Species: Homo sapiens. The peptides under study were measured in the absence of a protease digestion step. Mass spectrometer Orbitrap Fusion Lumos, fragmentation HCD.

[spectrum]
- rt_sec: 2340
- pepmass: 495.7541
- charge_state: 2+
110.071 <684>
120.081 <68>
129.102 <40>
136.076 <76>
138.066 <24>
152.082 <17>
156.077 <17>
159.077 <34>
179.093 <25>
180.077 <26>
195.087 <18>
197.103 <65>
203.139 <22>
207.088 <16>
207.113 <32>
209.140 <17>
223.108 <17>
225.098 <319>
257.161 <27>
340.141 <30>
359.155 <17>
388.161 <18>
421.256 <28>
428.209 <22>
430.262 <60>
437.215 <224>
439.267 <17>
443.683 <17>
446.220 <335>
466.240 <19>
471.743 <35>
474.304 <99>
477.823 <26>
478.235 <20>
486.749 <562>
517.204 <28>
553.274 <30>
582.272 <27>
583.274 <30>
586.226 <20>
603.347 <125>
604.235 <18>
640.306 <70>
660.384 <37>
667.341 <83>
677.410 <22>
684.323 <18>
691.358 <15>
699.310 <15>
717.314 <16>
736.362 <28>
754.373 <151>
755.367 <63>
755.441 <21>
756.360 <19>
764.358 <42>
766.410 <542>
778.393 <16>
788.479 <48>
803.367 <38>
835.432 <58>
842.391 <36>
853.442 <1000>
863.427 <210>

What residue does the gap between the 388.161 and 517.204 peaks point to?
The match is glutamate (E): gap 129.043, residue mass 129.043.

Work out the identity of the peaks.
y4 = 474.304 | y5 = 603.347 | y6 = 766.410 | y7 = 853.442 | b2 = 225.098 | b3 = 388.161 | b4 = 517.204 | b5 = 604.235 | b6 = 717.314 | b7^2 = 437.215 | y2-NH3 = 257.161 | y7-H2O = 835.432 | b2-H2O = 207.088 | b5-H2O = 586.226 | b6-H2O = 699.310 | b7-H2O^2 = 428.209 | a2 = 197.103 | precursor-H2O^2 = 486.749 | immonium H = 110.071 | immonium Y = 136.076

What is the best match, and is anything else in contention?
HSYESLRV
Conf.: 99%
Other contenders: none in contention

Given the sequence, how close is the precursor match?
+0.6 ppm, based on a calculated m/z of 495.7538.